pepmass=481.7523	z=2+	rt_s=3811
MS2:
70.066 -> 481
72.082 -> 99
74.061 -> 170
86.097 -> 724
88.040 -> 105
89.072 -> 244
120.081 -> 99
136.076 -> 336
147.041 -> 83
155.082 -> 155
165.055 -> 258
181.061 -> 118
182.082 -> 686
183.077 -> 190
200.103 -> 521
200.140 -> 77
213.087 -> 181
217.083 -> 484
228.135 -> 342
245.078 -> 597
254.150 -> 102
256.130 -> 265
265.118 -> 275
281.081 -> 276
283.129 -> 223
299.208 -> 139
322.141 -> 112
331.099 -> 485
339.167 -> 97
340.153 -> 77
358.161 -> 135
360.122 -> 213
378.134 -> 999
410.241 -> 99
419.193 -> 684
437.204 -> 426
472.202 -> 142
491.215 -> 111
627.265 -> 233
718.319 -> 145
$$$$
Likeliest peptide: AQLGGVPGTY
How sure: 0.99
Modified residues: none | Calculated mass: 961.4869 Da | Bond coverage: 5 of 9 | Protein match: Nuclear pore complex protein Nup93 (NUP93, Q8N1F7) | Residues: 281-290 | Organism: Homo sapiens
Ions assigned:
  86.097 imm(L/I)
  182.082 y1
  419.193 y4-H2O
  200.103 b2
  70.066 imm(P)
  437.204 y4
  228.135 internal LGG
  136.076 imm(Y)
  265.118 y2-H2O
  256.130 internal PGT
  283.129 y2
  183.077 b2-NH3
  74.061 imm(T)
  155.082 internal PG
  322.141 y3-H2O
  254.150 internal GVP
  72.082 imm(V)
  340.153 y3

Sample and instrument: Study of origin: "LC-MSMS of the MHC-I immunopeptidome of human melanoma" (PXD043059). Taxon: Homo sapiens. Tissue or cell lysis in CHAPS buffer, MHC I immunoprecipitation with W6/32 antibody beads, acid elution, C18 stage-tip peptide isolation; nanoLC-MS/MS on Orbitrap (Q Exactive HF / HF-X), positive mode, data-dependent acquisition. Sample conditions: extract: MHC class I immunoprecipitated peptides. No enzymatic digestion preceded the measurement of these peptides.